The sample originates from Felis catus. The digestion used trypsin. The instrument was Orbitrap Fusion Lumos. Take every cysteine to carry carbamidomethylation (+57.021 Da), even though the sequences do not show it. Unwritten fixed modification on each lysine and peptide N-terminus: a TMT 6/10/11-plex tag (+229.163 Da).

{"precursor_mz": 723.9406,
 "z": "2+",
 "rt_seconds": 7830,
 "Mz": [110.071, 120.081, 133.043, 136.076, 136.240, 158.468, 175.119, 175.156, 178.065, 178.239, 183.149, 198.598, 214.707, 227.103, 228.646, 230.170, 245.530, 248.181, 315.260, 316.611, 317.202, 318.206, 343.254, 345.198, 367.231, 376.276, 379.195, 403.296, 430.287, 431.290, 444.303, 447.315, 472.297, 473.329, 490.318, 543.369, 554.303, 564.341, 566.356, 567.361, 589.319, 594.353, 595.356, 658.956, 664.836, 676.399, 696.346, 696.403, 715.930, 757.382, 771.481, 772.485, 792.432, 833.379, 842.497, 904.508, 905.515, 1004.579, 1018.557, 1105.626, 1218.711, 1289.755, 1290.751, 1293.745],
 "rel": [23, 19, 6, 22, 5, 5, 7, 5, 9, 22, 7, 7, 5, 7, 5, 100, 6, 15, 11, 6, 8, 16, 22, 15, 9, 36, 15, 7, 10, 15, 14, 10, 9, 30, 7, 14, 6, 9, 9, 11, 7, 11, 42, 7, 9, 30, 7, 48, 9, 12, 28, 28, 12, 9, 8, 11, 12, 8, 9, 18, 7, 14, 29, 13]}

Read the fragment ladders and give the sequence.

In neutral form, the 2+ precursor at m/z 723.9406 has a mass of 1445.867 Da.

The y ladder begins at 19.018 (water plus a proton) and is read from the C-terminus:
y1 376.276: +357.258 = K(+229.16)
y2 490.318: +114.042 = N
y3 676.399: +186.081 = W
y5 904.508: +228.109 = tentatively D + L/I, or E + V, or M + P, order unknown
End of the y ladder to MH+: 542.37 = unidentified residues

b series read N-terminus first; origin at a proton (1.007):
b1 343.254: +342.247 = L/I with the terminal +229.16
b2 444.303: +101.049 = T
b3 543.369: +99.066 = V
b5 771.481: +228.112 = tentatively D + L/I, or E + V, or M + P, order unknown
Gap from the last b ion to MH+ - H2O: 657.38 = unidentified residues

Partial sequence: LTV(228.112 Da)WNK. Any L could be I.

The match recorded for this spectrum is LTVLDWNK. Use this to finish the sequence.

LD accounts for the 228.112 gap (calc. 228.111).
The whole peptide comes to 1445.865 Da, against 1445.867 measured.

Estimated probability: 98%
Ions assigned: 230.170: tag ion | 315.260: a1 | 343.254: b1 | 376.276: y1 | 444.303: b2 | 490.318: y2 | 543.369: b3 | 676.399: y3 | 771.481: b5 | 904.508: y5 | 905.515: y5 isotope